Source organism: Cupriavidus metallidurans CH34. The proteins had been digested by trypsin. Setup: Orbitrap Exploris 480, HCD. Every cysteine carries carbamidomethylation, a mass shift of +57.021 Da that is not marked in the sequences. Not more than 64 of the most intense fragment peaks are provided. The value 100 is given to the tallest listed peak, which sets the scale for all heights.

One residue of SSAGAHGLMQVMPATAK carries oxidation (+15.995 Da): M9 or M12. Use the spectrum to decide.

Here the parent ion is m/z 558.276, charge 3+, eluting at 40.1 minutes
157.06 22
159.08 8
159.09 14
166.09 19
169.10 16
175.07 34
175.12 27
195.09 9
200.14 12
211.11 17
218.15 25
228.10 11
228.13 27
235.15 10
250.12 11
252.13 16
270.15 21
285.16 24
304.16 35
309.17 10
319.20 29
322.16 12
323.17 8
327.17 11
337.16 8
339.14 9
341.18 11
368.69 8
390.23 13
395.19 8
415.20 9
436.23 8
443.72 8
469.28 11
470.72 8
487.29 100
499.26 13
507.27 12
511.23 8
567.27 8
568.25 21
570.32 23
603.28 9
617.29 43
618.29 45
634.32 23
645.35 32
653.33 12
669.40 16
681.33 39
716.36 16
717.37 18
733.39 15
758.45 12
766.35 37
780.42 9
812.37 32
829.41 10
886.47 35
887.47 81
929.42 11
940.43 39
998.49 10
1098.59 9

The fragment evidence, y(6) at 634.32, b(9) at 812.37 and b(10) at 940.43, agrees with M12 but not with M9. Site = M12; peptide = SSAGAHGLMQVM(ox)PATAK.

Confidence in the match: 0.99
Peak labels: 157.06 is b(2)-H2O, 175.07 is b(2), 200.14 is y(2)-H2O, 218.15 is y(2), 228.10 is b(3)-H2O, 235.15 is y(5)-H2O++, 252.13 is PAT-H2O internal, 270.15 is PAT internal, 319.20 is y(3), 337.16 is AGAH internal, 341.18 is PATA internal, 390.23 is y(4), 415.20 is VM(ox)PA internal, 469.28 is y(5)-H2O, 470.72 is b(10)++, 487.29 is y(5), 511.23 is b(6), 568.25 is b(7), 570.32 is y(6)-CH4SO, 634.32 is y(6), 653.33 is a(8), 681.33 is b(8), 716.36 is y(7)-NH3, 733.39 is y(7), 812.37 is b(9), 940.43 is b(10), 1098.59 is y(11)-CH4SO